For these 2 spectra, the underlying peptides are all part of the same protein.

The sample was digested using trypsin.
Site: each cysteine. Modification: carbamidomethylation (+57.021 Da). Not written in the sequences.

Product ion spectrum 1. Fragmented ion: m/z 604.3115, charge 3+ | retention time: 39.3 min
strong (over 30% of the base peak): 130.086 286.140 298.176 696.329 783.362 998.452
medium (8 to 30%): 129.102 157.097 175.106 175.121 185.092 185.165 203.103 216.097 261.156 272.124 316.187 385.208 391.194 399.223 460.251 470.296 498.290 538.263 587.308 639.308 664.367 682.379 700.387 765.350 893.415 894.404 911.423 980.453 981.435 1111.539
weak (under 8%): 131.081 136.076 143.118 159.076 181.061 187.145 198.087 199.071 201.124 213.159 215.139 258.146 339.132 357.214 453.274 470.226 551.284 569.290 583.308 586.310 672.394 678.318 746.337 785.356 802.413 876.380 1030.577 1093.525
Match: TTLVDGLLSQSGTFSER (0.99)
Marked peaks:
m/z 131.081: internal GT-CO
m/z 159.076: internal GT
m/z 175.106: a2
m/z 175.121: y1
m/z 185.092: b2-H2O
m/z 185.165: internal LV-CO
m/z 187.145: internal TL-CO
m/z 198.087: internal SQ-H2O
m/z 201.124: internal LS
m/z 203.103: b2
m/z 213.159: internal LV
m/z 215.139: internal TL
m/z 216.097: internal SQ
m/z 272.124: internal VDG
m/z 286.140: internal DGL
m/z 298.176: b3-H2O
m/z 316.187: b3
m/z 385.208: internal LVDG
m/z 391.194: y3
m/z 399.223: internal DGLL
m/z 538.263: y4
m/z 569.290: b6-H2O
m/z 587.308: b6
m/z 639.308: y5
m/z 672.394: a7
m/z 678.318: y6-H2O
m/z 682.379: b7-H2O
m/z 696.329: y6
m/z 700.387: b7
m/z 765.350: y7-H2O
m/z 783.362: y7
m/z 893.415: y8-H2O
m/z 894.404: y8-NH3
m/z 911.423: y8
m/z 981.435: y9-NH3
m/z 998.452: y9
m/z 1093.525: y10-H2O
m/z 1111.539: y10

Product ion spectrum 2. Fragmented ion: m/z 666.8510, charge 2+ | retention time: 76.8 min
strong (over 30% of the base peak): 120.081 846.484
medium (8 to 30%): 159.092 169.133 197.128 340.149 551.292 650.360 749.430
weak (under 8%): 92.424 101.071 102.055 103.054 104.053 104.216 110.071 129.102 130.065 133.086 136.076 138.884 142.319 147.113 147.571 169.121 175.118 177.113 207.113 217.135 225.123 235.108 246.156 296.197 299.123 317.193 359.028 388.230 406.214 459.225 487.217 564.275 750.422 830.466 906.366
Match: [Gln->pyro-Glu]-QLDFPVVYAAAR (0.99)
Marked peaks:
m/z 101.071: immonium Q
m/z 120.081: immonium F
m/z 136.076: immonium Y
m/z 175.118: y1
m/z 197.128: a2
m/z 207.113: b2-H2O
m/z 225.123: b2
m/z 235.108: internal YA
m/z 246.156: y2
m/z 296.197: internal PVV
m/z 317.193: y3
m/z 340.149: b3
m/z 388.230: y4
m/z 459.225: a4
m/z 487.217: b4
m/z 551.292: y5
m/z 650.360: y6
m/z 749.430: y7
m/z 846.484: y8

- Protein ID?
  Large ribosomal subunit assembly factor BipA (bipA, O25225, Helicobacter pylori).

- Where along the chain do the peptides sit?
  TTLVDGLLSQSGTFSER (18-34), QLDFPVVYAAAR (156-167).

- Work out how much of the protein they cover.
  Covered: 29 of 599 residues = 5%.